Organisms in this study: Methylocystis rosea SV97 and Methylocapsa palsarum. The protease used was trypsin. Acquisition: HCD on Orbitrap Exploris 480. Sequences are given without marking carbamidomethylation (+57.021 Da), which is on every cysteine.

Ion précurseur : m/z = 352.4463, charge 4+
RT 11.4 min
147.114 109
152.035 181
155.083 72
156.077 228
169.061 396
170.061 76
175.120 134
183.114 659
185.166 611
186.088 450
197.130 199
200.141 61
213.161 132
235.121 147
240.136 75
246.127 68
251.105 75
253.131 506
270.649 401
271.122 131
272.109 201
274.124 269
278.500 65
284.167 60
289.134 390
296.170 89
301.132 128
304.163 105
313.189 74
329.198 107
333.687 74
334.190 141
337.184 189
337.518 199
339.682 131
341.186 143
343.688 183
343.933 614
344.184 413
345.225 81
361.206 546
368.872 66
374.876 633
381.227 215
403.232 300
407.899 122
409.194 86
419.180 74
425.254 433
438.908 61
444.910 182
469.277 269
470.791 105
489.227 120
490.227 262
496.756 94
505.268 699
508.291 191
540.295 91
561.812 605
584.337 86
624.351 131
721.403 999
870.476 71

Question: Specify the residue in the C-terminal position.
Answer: Histidine (H)

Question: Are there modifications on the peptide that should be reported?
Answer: Nope.

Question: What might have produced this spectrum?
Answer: GQVLCKPGSVKPH, probability 99%

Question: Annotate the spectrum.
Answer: internal-PG (155.08), y1 (156.08), b2-NH3 (169.06), internal-VL-CO (185.17), b2 (186.09), internal-VL (213.16), y2-H2O (235.12), internal-LC-CO (246.13), y2 (253.13), internal-LC (274.12), y5^2 (284.17), internal-CK (289.13), y6-NH3^2 (304.16), y9^3 (337.18), y9^3 iso1 (337.52), internal-PGSV (341.19), b6^2 (343.69), y7^2 (361.21), y10^3 (374.88), y3 (381.23), y11^3 (407.90), y8^2 (425.25), internal-PGSVK (469.28), y9-NH3^2 (496.76), y9^2 (505.27), y10^2 (561.81), y6 (624.35), y7 (721.40)

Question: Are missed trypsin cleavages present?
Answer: The peptide contains none.

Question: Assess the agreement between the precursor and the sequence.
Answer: +4.3 ppm, based on a calculated m/z of 352.4448.